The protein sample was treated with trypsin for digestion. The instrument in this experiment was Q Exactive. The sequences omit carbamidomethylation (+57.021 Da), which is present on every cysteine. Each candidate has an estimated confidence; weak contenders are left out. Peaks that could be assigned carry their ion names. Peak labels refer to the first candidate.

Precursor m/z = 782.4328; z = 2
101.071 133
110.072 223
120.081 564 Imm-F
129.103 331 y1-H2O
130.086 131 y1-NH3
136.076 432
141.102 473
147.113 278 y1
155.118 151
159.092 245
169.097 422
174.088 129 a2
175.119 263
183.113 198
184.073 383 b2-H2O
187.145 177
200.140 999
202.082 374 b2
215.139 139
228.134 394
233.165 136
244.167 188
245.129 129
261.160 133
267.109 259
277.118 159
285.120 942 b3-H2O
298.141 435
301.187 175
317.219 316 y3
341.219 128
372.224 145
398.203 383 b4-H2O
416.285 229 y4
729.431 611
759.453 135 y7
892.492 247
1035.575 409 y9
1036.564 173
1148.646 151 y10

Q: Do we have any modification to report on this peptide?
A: No modification to report.

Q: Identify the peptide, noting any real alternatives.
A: NSTLIFETELVGIK (99%)

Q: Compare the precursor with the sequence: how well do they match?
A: Taking 782.4351 as the calculated m/z, the error equals -2.9 ppm.

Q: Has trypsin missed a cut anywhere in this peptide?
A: No.